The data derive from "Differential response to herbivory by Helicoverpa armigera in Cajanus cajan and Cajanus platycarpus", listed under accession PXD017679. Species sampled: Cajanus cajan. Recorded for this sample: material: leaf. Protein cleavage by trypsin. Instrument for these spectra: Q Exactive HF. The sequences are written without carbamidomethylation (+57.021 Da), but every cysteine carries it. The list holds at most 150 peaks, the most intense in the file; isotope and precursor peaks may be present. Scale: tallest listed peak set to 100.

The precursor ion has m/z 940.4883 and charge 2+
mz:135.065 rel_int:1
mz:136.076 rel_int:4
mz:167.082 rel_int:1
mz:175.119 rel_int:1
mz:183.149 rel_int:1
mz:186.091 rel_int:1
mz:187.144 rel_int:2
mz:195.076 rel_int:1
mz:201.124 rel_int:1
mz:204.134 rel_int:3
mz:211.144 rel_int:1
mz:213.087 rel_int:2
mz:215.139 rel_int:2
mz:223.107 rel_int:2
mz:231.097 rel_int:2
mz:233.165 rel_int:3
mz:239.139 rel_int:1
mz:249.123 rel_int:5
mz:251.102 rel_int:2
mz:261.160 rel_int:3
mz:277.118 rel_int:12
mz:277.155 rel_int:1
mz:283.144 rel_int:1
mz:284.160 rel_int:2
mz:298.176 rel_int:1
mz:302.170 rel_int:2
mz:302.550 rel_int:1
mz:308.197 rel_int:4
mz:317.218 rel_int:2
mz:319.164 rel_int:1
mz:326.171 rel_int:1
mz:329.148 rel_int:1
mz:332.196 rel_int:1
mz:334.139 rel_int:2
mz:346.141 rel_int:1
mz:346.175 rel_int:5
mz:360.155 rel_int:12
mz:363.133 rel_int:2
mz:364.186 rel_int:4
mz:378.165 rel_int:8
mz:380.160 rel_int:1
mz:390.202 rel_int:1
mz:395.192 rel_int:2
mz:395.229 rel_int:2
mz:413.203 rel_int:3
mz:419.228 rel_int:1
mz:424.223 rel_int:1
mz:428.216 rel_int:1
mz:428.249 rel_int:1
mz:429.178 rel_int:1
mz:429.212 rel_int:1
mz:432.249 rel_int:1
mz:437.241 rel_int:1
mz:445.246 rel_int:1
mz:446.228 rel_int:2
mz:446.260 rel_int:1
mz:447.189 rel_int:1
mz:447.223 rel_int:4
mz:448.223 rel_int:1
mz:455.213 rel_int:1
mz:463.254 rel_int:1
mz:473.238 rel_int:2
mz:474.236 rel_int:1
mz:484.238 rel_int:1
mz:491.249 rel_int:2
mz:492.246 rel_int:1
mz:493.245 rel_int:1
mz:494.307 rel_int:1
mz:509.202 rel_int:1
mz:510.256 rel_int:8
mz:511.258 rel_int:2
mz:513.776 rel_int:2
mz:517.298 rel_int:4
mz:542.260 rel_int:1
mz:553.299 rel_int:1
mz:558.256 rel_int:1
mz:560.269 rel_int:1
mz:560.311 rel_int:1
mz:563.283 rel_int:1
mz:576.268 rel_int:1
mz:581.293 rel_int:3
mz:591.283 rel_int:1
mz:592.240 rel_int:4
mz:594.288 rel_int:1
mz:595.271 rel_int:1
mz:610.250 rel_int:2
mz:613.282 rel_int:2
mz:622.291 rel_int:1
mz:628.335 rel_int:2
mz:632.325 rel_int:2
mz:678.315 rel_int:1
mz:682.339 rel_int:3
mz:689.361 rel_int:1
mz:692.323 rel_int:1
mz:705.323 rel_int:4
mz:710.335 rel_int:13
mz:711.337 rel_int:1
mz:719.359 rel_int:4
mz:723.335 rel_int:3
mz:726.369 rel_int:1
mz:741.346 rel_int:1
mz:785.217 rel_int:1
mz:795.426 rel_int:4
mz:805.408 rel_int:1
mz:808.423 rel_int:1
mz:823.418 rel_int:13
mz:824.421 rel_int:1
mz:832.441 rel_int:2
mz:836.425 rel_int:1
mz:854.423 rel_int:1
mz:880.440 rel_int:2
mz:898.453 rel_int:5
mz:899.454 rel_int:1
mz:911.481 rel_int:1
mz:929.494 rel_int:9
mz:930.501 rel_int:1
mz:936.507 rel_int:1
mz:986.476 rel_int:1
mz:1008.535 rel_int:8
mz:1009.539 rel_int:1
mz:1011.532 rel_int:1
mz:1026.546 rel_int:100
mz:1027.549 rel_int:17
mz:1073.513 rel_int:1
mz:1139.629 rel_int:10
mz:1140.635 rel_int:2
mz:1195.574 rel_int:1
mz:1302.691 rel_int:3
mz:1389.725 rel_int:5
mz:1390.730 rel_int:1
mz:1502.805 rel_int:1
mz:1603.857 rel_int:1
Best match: FETLSYLPPLSDAELGK, confident, 99%
Formula: C87H134N18O28; Cleavages seen: 14 of 16; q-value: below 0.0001; Protein match: Ribulose bisphosphate carboxylase small subunit, chloroplastic (RBCS, A0A151T097); Taxon: Cajanus cajan; Neutral mass: 1878.962 Da; Order not shown by the fragments: F1-E2, G16-K17
Annotation:
  136.08 immonium Y
  183.15 int. LP-CO
  187.14 int. TL-CO
  201.12 int. LS
  204.13 y2+
  211.14 int. LP
  213.09 int. ET-H2O
  215.14 int. TL
  223.11 int. SY-CO
  231.10 int. ET
  249.12 a2+
  251.10 int. SY
  277.12 b2+
  277.16 int. YL
  284.16 int. TLS-H2O
  298.18 int. PLS
  302.17 int. TLS
  308.20 int. LPP
  317.22 y3+
  346.18 int. LSY-H2O
  360.16 b3-H2O+
  364.19 int. LSY
  378.17 b3+
  395.23 int. PPLS
  413.20 int. PLSD
  428.25 y4-H2O+
  446.26 y4+
  463.25 a4+
  473.24 b4-H2O+
  484.24 int. PLSDA
  491.25 b4+
  510.26 int. PPLSD
  511.26 int. PPLSD isotope
  513.78 y10++
  517.30 y5+
  560.27 b5-H2O+
  581.29 int. PPLSDA
  613.28 int. PLSDAE
  632.33 y6+
  719.36 y7+
  723.34 b6-H2O+
  741.35 b6+
  832.44 y8+
  836.43 b7-H2O+
  854.42 b7+
  911.48 y9-H2O+
  929.49 y9+
  930.50 y9+ isotope
  1008.54 y10-H2O+
  1009.54 y10-H2O+ isotope
  1026.55 y10+
  1027.55 y10+ isotope
  1139.63 y11+
  1140.64 y11+ isotope
  1302.69 y12+
  1389.73 y13+
  1390.73 y13+ isotope
  1502.81 y14+
  1603.86 y15+